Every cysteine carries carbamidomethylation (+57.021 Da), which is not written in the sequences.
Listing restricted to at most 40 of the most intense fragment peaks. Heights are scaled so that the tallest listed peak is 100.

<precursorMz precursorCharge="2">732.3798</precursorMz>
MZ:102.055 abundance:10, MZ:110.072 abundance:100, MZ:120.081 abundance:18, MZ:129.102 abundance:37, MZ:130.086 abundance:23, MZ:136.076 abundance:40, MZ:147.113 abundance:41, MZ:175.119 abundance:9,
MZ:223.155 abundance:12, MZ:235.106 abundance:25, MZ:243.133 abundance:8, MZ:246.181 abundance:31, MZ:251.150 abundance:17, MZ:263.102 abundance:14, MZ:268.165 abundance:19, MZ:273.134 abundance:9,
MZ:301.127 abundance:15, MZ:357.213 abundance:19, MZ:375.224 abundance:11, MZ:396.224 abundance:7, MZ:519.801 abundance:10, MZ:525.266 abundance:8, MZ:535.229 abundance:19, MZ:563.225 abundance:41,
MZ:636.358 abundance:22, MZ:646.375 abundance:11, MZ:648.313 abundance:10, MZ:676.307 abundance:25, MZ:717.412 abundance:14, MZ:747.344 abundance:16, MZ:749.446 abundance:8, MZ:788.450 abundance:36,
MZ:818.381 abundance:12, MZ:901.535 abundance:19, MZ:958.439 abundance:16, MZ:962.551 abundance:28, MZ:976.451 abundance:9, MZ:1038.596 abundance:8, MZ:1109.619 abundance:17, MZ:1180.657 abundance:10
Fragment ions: immonium H = 110.072, y1 = 147.113, b4 = 563.225, immonium Y = 136.076, y1-H2O = 129.102, y8 = 788.450, y2 = 246.181, a2 = 235.106, b5 = 676.307, y1-NH3 = 130.086, a4 = 535.229, y3-H2O = 357.213, y9 = 901.535, immonium F = 120.081, int(HL) = 251.150, b9-H2O = 958.439, b6 = 747.344, int(YH) = 301.127, y7 = 717.412, b2 = 263.102, b7 = 818.381, int(HL-CO) = 223.155, y6 = 646.375, y3 = 375.224, a5 = 648.313, y10++ = 519.801, immonium E = 102.055, int(YH-CO) = 273.134, b9 = 976.451, y10 = 1038.596, int(IE) = 243.133
Possible sequences:
  DFYHLAAGTIEVK - firm
Modified residues: none
Elemental formula: C68H102N16O20
Calculated mass: 1462.7456 Da
Explained intensity: 84%
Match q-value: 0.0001
Protein: Mitochondrial outer membrane protein porin (B7H23.070, P07144)
Location: 20-32
Species: Neurospora crassa

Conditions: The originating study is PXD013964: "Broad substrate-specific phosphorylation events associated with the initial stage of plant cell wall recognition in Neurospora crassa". Organism of origin: Neurospora crassa. Conditions of this sample: strain: FGSC 2489; genotype: wild type; medium: Vogel's salts, pre-grown on 2% sucrose; treatment: glucomannodextrins; dose: 2 mM; time: 2 minute. Proteolysis was carried out with trypsin. Instrument of acquisition: Q Exactive.